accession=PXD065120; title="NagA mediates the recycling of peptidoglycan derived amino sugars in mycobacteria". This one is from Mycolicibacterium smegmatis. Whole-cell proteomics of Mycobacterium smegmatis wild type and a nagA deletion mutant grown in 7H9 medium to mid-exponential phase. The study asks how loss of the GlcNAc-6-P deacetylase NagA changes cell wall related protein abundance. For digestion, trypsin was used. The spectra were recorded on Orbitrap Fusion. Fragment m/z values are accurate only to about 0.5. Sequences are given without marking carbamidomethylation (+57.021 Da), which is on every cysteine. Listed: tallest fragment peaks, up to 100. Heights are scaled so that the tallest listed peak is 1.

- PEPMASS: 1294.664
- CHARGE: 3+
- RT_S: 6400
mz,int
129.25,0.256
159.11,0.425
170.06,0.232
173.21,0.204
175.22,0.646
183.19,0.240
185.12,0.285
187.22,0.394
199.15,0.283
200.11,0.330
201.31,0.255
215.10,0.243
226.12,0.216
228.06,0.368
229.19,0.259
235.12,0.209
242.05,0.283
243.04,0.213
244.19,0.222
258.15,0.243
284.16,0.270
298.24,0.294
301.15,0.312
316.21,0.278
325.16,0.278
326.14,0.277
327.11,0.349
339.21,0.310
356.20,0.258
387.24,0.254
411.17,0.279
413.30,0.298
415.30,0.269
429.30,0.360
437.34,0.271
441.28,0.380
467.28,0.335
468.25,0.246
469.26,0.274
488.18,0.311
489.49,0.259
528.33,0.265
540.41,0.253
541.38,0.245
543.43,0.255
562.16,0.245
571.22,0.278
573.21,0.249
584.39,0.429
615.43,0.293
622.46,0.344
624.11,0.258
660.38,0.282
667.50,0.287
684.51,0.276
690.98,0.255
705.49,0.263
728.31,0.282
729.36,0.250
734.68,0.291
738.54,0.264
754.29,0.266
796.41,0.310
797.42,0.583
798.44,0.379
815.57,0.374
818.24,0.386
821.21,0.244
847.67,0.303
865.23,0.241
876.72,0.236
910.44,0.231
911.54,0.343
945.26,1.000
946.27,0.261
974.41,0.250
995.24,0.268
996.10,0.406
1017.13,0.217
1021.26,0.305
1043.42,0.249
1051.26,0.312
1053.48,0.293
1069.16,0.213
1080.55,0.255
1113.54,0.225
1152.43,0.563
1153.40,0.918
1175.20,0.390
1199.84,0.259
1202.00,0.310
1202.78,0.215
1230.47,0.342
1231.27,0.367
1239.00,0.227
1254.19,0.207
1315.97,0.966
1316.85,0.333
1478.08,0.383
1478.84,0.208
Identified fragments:
175.22: y1
624.11: y12(2+)
945.26: y18(2+)
1152.43: y21(2+)
1202.00: y22(2+)
1230.47: y23(2+)
1315.97: y25(2+)
1478.08: y28(2+)
215.10: b2
728.31: b7
815.57: b8
1254.19: b24(2+)
540.41: b5-NH3
797.42: b8-H2O
910.44: b9-H2O
187.22: a2
159.11: W immonium
798.44: b8-H2O 13C
Interpretation: ITLNDGNSIPQVGLGVWQTPAEDTERAVAAALQAGYR, highly likely
Elemental formula: C169H269N49O56
Theoretical neutral mass: 3880.9708 Da
Bonds covered: 12 of 36
Source protein: Aldo-keto reductase MSMEG_2408/MSMEI_2347 (MSMEG_2408, A0QV10)
Protein positions: 5-41
Species: Mycolicibacterium smegmatis
Precursor neutral mass: 3880.970 Da